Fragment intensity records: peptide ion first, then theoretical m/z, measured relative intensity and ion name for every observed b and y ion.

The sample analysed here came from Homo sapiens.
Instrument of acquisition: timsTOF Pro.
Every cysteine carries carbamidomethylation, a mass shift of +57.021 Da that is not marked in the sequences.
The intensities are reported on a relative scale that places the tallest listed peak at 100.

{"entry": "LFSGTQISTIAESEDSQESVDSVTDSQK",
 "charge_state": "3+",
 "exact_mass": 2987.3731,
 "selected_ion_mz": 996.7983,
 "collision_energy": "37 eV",
 "data": [[362.203,51,"y3"],[405.213,59,"b4"],[477.230,100,"y4"],[578.278,86,"y5"],[747.404,44,"b7"],[764.378,21,"y7"],[834.436,35,"b8"],[879.405,50,"y8"],[935.395,58,"y17²⁺"],[935.483,21,"b9"],[970.914,52,"y18²⁺"],[978.474,39,"y9"],[1027.456,52,"y19²⁺"],[1065.506,57,"y10"],[1524.666,46,"y14"]]}

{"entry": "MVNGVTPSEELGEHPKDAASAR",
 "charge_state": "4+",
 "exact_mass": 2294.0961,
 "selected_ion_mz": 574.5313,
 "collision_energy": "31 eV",
 "data": [[231.116,36,"b2"],[345.159,40,"b3"],[402.181,45,"b4"],[404.225,46,"y4"],[408.222,85,"y8²⁺"],[475.262,63,"y5"],[476.752,65,"y9²⁺"],[501.249,35,"b5"],[569.784,80,"y11²⁺"],[590.289,77,"y6"],[602.297,46,"b6"],[626.326,75,"y12²⁺"],[690.847,43,"y13²⁺"],[699.349,54,"b7"],[718.384,23,"y7"],[755.368,83,"y14²⁺"],[798.884,54,"y15²⁺"],[815.437,92,"y8"],[847.411,63,"y16²⁺"],[897.935,52,"y17²⁺"],[915.424,49,"b9"],[952.496,100,"y9"],[1081.538,31,"y10"],[1082.535,32,"y21²⁺"],[1138.560,23,"y11"]]}

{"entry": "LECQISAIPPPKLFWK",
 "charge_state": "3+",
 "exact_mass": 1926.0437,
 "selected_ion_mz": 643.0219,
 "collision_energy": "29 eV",
 "data": [[458.276,100,"y7²⁺"],[506.803,80,"y8²⁺"],[531.223,76,"b4"],[731.339,56,"b6"],[802.376,36,"b7"],[915.460,38,"b8"],[1012.598,79,"y8"]]}

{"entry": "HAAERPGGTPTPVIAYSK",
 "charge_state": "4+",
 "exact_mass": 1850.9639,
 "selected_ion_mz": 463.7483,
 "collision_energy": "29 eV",
 "data": [[234.145,27,"y2"],[280.140,37,"b3"],[397.208,46,"y3"],[409.183,20,"b4"],[439.217,100,"b9²⁺"],[468.245,33,"y4"],[487.744,40,"b10²⁺"],[538.268,53,"b11²⁺"],[565.284,15,"b5"],[581.329,37,"y5"],[636.328,70,"b13²⁺"],[680.398,44,"y6"],[719.358,20,"b7"],[776.380,27,"b8"],[777.451,21,"y7"]]}

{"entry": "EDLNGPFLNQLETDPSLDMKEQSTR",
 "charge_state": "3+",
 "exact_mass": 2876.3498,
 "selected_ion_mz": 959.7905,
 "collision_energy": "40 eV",
 "data": [[245.077,36,"b2"],[358.161,58,"b3"],[363.199,49,"y3"],[472.204,62,"b4"],[491.257,22,"y4"],[529.225,80,"b5"],[597.793,32,"y10²⁺"],[620.300,20,"y5"],[646.319,34,"y11²⁺"],[703.833,100,"y12²⁺"],[748.395,19,"y6"],[754.357,35,"y13²⁺"],[773.346,62,"b7"],[818.878,26,"y14²⁺"],[875.420,12,"y15²⁺"],[879.435,29,"y7"],[939.449,43,"y16²⁺"],[994.462,28,"y8"],[996.471,63,"y17²⁺"],[1053.013,31,"y18²⁺"],[1126.547,4,"y19²⁺"],[1128.532,39,"b10"],[1175.073,22,"y20²⁺"],[1203.584,22,"y21²⁺"],[1260.605,38,"y22²⁺"],[1291.631,23,"y11"]]}

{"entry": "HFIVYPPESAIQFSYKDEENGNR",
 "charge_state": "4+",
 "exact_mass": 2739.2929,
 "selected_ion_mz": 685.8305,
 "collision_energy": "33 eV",
 "data": [[285.135,51,"b2"],[379.205,22,"b6²⁺"],[398.219,52,"b3"],[460.226,56,"y4"],[497.287,29,"b4"],[589.269,60,"y5"],[606.268,42,"y10²⁺"],[660.350,100,"b5"],[691.859,40,"b12²⁺"],[718.311,16,"y6"],[743.831,38,"y12²⁺"],[757.403,23,"b6"],[800.374,28,"y13²⁺"],[833.338,29,"y7"],[835.892,10,"y14²⁺"],[879.408,35,"y15²⁺"],[943.929,31,"y16²⁺"],[961.433,50,"y8"],[983.499,18,"b8"],[992.456,44,"y17²⁺"],[1040.982,32,"y18²⁺"],[1070.531,20,"b9"],[1358.597,29,"y11"]]}

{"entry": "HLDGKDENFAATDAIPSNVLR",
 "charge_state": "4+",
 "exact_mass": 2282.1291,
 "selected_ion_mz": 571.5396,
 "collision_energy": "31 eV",
 "data": [[251.150,18,"b2"],[288.203,33,"y2"],[343.203,11,"y6²⁺"],[366.177,29,"b3"],[387.271,24,"y3"],[398.185,17,"b7²⁺"],[423.199,11,"b4"],[501.314,20,"y4"],[528.741,24,"b9²⁺"],[564.259,32,"b10²⁺"],[588.346,30,"y5"],[599.778,25,"b11²⁺"],[614.338,10,"y12²⁺"],[650.302,26,"b12²⁺"],[666.321,8,"b6"],[685.399,100,"y6"],[707.815,12,"b13²⁺"],[795.363,8,"b7"],[909.406,7,"b8"]]}

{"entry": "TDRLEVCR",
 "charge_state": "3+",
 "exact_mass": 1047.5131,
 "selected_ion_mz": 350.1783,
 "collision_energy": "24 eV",
 "data": [[335.150,41,"y2"],[373.183,55,"b3"],[416.727,68,"y6²⁺"],[434.218,58,"y3"],[474.240,100,"y7²⁺"],[486.267,41,"b4"],[563.261,53,"y4"],[615.310,50,"b5"],[676.345,60,"y5"]]}

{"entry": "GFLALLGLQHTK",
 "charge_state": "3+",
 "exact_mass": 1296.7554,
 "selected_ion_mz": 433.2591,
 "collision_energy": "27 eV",
 "data": [[398.737,65,"y7²⁺"],[626.362,52,"y5"],[672.408,100,"b7"],[683.383,84,"y6"],[796.468,68,"y7"]]}